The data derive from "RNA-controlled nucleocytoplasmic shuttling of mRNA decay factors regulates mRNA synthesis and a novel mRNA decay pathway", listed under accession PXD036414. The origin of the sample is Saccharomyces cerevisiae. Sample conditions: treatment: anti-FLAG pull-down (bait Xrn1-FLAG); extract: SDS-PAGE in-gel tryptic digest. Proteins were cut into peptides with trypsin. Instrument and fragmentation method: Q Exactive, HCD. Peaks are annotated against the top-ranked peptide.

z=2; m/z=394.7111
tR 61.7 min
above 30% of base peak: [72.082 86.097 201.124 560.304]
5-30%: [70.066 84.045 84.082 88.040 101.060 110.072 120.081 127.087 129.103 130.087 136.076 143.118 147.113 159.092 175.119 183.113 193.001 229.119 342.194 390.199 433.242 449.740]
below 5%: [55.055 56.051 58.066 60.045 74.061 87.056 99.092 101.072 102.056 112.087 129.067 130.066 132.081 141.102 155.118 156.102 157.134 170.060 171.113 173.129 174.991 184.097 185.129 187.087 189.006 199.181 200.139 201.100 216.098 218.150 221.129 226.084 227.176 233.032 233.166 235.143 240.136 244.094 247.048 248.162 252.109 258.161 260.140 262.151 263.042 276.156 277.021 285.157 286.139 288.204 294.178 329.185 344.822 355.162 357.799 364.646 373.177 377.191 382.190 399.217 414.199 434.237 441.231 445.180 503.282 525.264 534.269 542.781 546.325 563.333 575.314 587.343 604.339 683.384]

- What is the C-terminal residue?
  K, that is, lysine.

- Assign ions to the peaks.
  imm E-H2O at 84.05; imm K-NH3 at 84.08; imm L/I at 86.10; imm N at 87.06; a1 at 88.04; imm E at 102.06; y1-H2O at 129.10; y1-NH3 at 130.09; int. LG-CO at 143.12; y1 at 147.11; int. LG at 171.11; a2 at 201.12; int. NE-CO at 216.10; int. NE-H2O at 226.08; b2 at 229.12; int. NE at 244.09; y2 at 276.16; int. GLN at 285.16; b3 at 286.14; y3 at 390.20; int. GLNE at 414.20; y4 at 503.28; y5 at 560.30

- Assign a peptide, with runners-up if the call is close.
  DLGLNEK
ID confidence: high

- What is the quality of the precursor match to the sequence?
  From the calculated m/z, 394.7111, an error of +0.1 ppm follows.